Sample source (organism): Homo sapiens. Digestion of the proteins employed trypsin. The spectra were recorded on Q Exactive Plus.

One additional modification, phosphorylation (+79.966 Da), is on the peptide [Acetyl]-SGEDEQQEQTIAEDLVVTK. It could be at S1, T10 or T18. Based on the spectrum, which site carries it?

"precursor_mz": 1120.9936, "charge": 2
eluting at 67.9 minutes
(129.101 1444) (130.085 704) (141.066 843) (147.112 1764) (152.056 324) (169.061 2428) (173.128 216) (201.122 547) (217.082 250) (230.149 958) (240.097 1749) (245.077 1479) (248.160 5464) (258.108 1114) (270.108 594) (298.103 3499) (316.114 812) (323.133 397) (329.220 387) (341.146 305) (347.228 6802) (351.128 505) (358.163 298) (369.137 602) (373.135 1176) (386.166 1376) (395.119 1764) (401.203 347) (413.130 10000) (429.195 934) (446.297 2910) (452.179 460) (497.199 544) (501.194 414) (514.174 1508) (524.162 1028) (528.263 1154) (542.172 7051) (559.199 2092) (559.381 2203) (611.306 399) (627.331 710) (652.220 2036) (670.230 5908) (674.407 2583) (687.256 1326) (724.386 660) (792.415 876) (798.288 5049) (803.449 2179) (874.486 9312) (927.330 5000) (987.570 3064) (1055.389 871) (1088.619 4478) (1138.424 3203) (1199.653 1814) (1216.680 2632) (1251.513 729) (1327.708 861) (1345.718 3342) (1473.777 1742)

The signal assigned to y10+ at 1088.619, y11+ at 1216.680 and y12+ at 1345.718 is compatible with S1 and not with T10. The evidence from y2+ at 248.160, y3+ at 347.228 and y8+ at 874.486 fits S1 and not T18. It is on S1, making the peptide [Acetyl]-S[Phospho]GEDEQQEQTIAEDLVVTK.

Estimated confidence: very strong
Interpreted peaks:
ion	m/z
y1-H2O+	129.101
y1-NH3+	130.085
y1+	147.112
b2-H3PO4+	169.061
internal-VT-CO	173.128
internal-VT	201.122
internal-ED-CO	217.082
y2-H2O+	230.149
internal-EQ-H2O	240.097
internal-ED	245.077
y2+	248.160
internal-EQ	258.108
b3-H3PO4+	298.103
internal-AED	316.114
y3-H2O+	329.220
y3+	347.228
internal-EDL	358.163
internal-DEQ	373.135
internal-EQQ	386.166
b4-H3PO4+	413.130
internal-IAED	429.195
y4+	446.297
internal-DEQQ	501.194
b5-H3PO4+	542.172
y5+	559.381
b6-H3PO4+	670.230
y6+	674.407
y14-H2O++	792.415
b7-H3PO4+	798.288
y7+	803.449
y8+	874.486
b8-H3PO4+	927.330
y9+	987.570
b9-H3PO4+	1055.389
y10+	1088.619
y11-NH3+	1199.653
y11+	1216.680
y12-H2O+	1327.708
y12+	1345.718
y13+	1473.777